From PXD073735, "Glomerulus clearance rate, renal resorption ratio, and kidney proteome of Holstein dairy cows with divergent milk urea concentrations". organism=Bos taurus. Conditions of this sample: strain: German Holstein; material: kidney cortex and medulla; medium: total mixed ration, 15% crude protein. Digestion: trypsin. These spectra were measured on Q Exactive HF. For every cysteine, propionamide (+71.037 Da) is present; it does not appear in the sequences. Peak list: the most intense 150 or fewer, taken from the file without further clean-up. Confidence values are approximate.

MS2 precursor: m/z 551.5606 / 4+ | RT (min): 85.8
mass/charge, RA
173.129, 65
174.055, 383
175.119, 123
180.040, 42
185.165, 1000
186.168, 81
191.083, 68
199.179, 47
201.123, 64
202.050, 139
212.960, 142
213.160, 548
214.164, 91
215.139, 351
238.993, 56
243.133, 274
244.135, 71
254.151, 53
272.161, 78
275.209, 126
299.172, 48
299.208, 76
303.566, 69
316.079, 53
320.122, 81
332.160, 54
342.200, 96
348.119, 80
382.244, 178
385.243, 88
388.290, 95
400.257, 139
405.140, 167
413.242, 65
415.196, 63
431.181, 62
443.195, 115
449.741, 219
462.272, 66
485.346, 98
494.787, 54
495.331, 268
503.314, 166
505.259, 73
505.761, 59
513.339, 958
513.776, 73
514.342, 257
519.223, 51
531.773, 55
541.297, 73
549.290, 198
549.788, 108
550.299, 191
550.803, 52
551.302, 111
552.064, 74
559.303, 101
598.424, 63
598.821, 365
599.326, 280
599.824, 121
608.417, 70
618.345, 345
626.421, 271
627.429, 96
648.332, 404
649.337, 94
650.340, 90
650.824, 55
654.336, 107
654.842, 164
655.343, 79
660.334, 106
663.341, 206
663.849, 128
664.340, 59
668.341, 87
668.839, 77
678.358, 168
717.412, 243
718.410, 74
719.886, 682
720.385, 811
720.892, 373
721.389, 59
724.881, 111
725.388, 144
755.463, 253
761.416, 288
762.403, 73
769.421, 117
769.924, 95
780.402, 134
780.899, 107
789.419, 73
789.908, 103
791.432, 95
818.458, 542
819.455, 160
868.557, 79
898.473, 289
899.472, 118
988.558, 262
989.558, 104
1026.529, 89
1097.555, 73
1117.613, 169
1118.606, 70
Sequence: KGLTLIELW[+31.9898]EGLTVDDIKK (prob. 0.90)
Mass error: -0.7 ppm
Intensity explained: 36%
Cleavages seen: 14 of 18
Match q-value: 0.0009
Source protein: Succinyl-CoA:3-ketoacid-coenzyme A transferase (OXCT1, A0A3Q1LIX4)
Observed mass: 2202.213 Da
Order taken from the database: K1-L3, G11-L12
Peak assignments: int(GLT-H2O) (254.151); int(GLT) (272.161); y2 (275.209); b3 (299.208); b4-H2O (382.244); int(GLTL) (385.243); y3 (388.290); b4 (400.257); int(W[+31.9898]EG) (405.140); a5 (485.346); y9++ (494.787); b5-H2O (495.331); y4 (503.314); b5 (513.339); b5 13C (514.342); y10++ (559.303); a6 (598.424); b6-H2O (608.417); y5 (618.345); b6 (626.421); b6 13C (627.429); y11++ (668.341); y11++ 13C (668.839); y6 (717.412); y6 13C (718.410); y12++ (724.881); y12++ 13C (725.388); b7 (755.463); y13-H2O++ (780.402); y13-H2O++ 13C (780.899); y13++ (789.419); y7 (818.458); y7 13C (819.455); b8 (868.557); y9 (988.558); y9 13C (989.558); y10 (1117.613)